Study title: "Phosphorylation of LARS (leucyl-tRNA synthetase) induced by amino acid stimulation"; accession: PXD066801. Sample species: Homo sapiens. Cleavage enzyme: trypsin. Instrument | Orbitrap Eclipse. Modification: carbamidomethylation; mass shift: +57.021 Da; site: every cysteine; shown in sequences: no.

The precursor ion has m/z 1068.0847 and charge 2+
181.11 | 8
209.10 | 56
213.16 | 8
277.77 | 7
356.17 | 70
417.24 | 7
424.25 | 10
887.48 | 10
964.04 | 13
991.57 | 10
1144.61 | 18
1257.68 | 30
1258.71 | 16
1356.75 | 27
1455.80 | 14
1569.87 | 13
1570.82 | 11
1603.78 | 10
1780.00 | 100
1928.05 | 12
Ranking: {"AHFPINVVIQENGSLVEIR": "99%"}
Calculated mass: 2134.1535 Da
Matched intensity: 88%
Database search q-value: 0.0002
Protein: Large ribosomal subunit protein uL6 (RPL9, P32969)
Protein positions: 97-115
Taxon: Homo sapiens
Order not fixed by the main ion series: A1-H2, P4-I5, Q10-E11, N12-V16, E17-R19
Identified fragments: a2 (181.11) | b2 (209.10) | int. VI (213.16) | b3 (356.17) | y3 (417.24) | int. PINV (424.25) | y8 (887.48) | y17++ (964.04) | b9 (991.57) | y10 (1144.61) | y11 (1257.68) | y12 (1356.75) | y13 (1455.80) | y14 (1569.87) | y16 (1780.00)